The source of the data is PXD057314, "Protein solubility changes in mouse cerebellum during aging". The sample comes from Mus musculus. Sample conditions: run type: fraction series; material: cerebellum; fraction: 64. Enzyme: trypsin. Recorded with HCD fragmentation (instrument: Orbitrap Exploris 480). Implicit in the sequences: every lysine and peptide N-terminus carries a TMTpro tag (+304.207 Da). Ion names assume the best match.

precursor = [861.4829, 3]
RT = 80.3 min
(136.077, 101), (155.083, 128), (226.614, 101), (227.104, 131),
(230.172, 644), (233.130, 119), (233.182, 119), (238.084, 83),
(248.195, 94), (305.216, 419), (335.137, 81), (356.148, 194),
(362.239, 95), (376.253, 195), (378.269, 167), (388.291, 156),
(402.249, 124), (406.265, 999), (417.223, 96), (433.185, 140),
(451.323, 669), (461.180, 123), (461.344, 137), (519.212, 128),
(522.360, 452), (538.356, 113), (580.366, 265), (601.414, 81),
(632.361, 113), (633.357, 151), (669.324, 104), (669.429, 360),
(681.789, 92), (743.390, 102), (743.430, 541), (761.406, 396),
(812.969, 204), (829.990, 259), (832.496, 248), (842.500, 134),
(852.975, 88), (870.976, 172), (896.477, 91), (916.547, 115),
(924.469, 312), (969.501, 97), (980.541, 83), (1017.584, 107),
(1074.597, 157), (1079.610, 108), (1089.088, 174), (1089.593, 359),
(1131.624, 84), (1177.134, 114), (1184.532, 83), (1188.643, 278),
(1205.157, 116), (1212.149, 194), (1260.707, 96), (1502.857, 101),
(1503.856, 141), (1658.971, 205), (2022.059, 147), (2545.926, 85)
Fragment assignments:
y1 451.32
y2 580.37
y3 743.43
y4 842.50
y9 1658.97
y9^2 829.99
y13^2 1089.09
b1 406.27
b3 632.36
b4 761.41
b5 924.47
b10^2 870.98
b4-H2O 743.39
a1 378.27
a5 896.48
int. PEE 356.15
int. PEEY 519.21
int. PESAKV 916.55
imm(Y) 136.08
cleaved tag 305.22
y13^2 iso1 1089.59
Peptide candidates:
#1 TPEEYPESAKVYEK | 0.99
Calculated mass: 2581.4097 Da; Intensity explained: 48%; From protein: N(G),N(G)-dimethylarginine dimethylaminohydrolase 1 (Ddah1, Q9CWS0); Location: 238-251; Observed mass: 2581.427 Da